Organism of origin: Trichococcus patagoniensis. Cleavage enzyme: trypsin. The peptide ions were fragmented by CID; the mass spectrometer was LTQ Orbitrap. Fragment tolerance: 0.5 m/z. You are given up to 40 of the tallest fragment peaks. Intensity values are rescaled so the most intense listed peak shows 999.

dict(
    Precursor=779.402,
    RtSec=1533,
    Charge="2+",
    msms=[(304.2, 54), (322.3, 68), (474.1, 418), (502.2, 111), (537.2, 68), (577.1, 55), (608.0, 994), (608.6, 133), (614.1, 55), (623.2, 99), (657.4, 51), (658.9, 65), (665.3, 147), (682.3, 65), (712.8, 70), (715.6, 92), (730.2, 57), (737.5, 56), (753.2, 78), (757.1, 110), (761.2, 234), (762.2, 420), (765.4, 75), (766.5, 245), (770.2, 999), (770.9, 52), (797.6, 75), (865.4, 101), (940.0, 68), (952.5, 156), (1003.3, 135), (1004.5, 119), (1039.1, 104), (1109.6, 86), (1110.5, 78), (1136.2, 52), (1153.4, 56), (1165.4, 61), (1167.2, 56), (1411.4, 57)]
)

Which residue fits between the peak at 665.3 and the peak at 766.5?
Spacing 101.2 -> threonine (T), residue mass 101.0.

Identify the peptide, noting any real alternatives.
QLYNSSVTQYNIK
Certainty: 0.99
Other possibilities: nothing close

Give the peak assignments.
- 502.2: b4-NH3
- 537.2: y4
- 658.9: y11^2
- 665.3: y5
- 715.6: y12^2
- 766.5: y6
- 770.2: precursor-H2O^2
- 865.4: y7
- 952.5: y8
- 1003.3: b9-H2O
- 1153.4: y10

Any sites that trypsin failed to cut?
None.

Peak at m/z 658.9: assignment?
That's y11^2 at m/z 658.9, in other words the last 11 residues (YNSSVTQYNIK), charge 2+.

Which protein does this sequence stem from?
LemA protein (C8U37_11740, A0A2T5IF42), residues 138 to 150.

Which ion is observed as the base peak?
The peak at m/z 770.2 is the ion precursor-H2O^2, which here means the whole peptide after loss of water.